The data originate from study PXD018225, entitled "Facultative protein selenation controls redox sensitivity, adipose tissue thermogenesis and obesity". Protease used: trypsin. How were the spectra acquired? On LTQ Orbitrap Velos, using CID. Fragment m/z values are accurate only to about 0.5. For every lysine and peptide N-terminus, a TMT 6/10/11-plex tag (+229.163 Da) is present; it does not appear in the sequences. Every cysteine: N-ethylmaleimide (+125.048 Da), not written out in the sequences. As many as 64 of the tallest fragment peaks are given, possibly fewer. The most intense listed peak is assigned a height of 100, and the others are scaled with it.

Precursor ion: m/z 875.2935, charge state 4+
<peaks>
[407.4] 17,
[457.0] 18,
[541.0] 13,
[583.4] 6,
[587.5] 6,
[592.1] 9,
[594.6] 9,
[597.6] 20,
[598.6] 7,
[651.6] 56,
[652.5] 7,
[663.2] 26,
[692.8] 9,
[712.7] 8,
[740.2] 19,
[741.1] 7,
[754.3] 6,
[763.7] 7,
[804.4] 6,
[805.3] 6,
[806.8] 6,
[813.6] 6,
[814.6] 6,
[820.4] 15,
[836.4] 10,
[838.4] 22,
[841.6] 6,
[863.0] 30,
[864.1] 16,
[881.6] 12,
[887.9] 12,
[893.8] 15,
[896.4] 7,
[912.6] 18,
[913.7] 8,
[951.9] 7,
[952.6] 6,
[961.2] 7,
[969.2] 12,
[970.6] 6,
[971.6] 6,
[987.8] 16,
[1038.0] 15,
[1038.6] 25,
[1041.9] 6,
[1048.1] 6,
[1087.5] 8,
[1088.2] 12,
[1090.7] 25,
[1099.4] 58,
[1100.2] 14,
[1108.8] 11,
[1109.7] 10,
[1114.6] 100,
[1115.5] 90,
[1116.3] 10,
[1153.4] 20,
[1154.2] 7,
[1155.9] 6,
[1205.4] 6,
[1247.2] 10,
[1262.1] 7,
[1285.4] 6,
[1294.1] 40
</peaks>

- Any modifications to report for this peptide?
  Nope.

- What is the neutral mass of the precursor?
  3497.145 Da, which is the difference m/z − 1.00728 multiplied by 4.

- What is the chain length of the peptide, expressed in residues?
  Its length is 23 residues.

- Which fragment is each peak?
  820.4 y5 | 651.6 y9^2+ | 592.1 y11^3+ +KD | 987.8 y13^2+ +AE | 1038.0 y14^2+ +T | 1153.4 y16^2+ +MV | 1294.1 y19^2+ +PAL | 587.5 b1 +K | 813.6 b3 +IL | 407.4 b3^2+ | 912.6 b4 +V | 457.0 b4^2+ | 541.0 b6^2+ +PA | 597.6 b7^2+ +L | 663.2 b8^2+ +M | 712.7 b9^2+ +V | 1099.4 b14^2+ | 1155.9 b15^2+ +I | 1205.4 b16^2+ +V | 1262.1 b17^2+ +L | 893.8 b18^3+ +R | 969.2 b20^3+ +PE | 863.0 b12^2+ or y19^3+ | 913.7 b4 M+1

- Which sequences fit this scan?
  KILVPALMVTAEKDIVLRPEMSK
Confidence: firm, 99%

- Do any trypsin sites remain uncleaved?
  The chain stayed uncut after K1 and K13, which makes 2.

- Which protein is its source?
  Bifunctional epoxide hydrolase 2 (Ephx2, P34914), residues 482 to 504.

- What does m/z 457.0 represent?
  The peak at m/z 457.0 is assigned to b4^2+, which represents the first 4 residues (KILV), charge 2+.

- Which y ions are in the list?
  y5, y9, y11, y13, y14, y16 and y19.